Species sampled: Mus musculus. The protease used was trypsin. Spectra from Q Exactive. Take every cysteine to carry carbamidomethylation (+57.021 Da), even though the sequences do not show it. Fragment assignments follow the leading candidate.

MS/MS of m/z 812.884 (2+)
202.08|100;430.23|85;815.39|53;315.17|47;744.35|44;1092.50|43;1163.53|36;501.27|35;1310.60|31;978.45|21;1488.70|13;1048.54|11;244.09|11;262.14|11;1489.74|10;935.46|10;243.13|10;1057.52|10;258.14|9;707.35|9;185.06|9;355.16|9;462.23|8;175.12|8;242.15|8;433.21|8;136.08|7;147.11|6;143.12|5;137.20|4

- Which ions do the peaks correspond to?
  m/z 147.11: y(1) +K
m/z 262.14: y(2) +D
m/z 430.23: y(4) +PA
m/z 501.27: y(5) +A
m/z 744.35: y(8) +GAD
m/z 815.39: y(9) +A
m/z 978.45: y(10) +Y
m/z 1092.50: y(11) +N
m/z 1163.53: y(12) +A
m/z 1310.60: y(13) +F
m/z 202.08: b(2) +SN
m/z 315.17: b(3) +L
m/z 462.23: b(4) +F
m/z 185.06: b(2)-NH3
m/z 244.09: int GAD
m/z 355.16: int ADAP
m/z 136.08: immonium Y

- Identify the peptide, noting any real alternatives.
  SNLFANYAGADAPADK
Probability correct: 99%

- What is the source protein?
  Myosin-7 (Myh7, Q91Z83), residues 618 to 633.

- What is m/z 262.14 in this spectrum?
  m/z 262.14: y(2), the last 2 residues (DK), charge 1+.